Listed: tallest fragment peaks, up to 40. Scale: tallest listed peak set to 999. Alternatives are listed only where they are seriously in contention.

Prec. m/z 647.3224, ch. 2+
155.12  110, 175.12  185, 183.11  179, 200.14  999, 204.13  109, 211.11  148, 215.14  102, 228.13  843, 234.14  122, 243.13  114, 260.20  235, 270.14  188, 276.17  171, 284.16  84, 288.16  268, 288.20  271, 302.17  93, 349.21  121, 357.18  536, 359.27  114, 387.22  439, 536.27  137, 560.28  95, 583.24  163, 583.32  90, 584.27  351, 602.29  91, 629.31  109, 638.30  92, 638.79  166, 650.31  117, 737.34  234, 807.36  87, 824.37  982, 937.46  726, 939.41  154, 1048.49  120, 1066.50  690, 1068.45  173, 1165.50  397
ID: NLEISSNSNTSK
Est. probability: 90%
PTMs: none | Theoretical neutral mass: 1292.6208 Da | Share of listed intensity explained: 61% | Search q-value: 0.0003
What each peak is: {"200.14": "a2", "211.11": "b2-NH3", "215.14": "internal-LE-CO", "228.13": "b2", "234.14": "y2", "243.13": "internal-LE", "270.14": "internal-ISS-H2O", "288.16": "internal-ISS", "357.18": "b3", "536.27": "y5", "650.31": "y6", "737.34": "y7", "824.37": "y8", "937.46": "y9", "1048.49": "y10-H2O", "1066.50": "y10"}

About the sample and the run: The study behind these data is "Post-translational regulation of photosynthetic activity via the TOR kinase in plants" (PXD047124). The sample originates from Nicotiana benthamiana. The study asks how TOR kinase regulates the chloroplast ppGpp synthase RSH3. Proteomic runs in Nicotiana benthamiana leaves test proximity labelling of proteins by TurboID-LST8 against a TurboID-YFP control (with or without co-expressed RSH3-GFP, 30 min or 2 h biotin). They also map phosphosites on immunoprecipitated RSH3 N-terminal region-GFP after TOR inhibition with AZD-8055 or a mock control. The sample: material: leaf; treatment: biotin labelling; time: 2 h; extract: streptavidin enrichment of biotinylated proteins. The proteins underwent trypsin digestion. Instrument: Q Exactive (fragmentation by HCD).